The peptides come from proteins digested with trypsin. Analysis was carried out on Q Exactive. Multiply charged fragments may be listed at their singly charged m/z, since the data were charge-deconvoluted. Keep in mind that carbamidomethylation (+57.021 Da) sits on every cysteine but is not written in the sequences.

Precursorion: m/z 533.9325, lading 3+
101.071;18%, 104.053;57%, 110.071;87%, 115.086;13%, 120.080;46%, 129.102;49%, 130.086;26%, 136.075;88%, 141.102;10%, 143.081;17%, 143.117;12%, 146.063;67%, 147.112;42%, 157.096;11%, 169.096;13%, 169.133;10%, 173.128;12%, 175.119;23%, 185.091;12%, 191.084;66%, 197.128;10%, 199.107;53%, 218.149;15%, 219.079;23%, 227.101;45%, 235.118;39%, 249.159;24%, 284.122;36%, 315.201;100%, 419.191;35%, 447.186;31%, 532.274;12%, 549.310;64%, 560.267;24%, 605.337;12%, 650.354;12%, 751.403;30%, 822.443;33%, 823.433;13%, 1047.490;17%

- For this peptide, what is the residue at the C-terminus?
  Lysine, written K.

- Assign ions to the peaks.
  imm M = 104.053 | imm H = 110.071 | y1-H2O = 129.102 | y1-NH3 = 130.086 | imm Y = 136.075 | internal-PA-CO = 141.102 | y1 = 147.112 | internal-SP-CO = 157.096 | internal-PA = 169.096 | internal-SP = 185.091 | a2 = 191.084 | internal-TP = 199.107 | y2 = 218.149 | b2 = 219.079 | internal-PE = 227.101 | internal-PH = 235.118 | internal-PEG = 284.122 | y3 = 315.201 | internal-PEGY = 447.186 | y5 = 549.310 | internal-PEGYI = 560.267 | y6 = 650.354 | y7 = 751.403 | y8 = 822.443

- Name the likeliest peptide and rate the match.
  1) MSPEGYIATTPHPAK: 99%

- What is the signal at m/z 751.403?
  The ion at m/z 751.403 is y7, corresponding to the last 7 residues (TTPHPAK), charge 1+.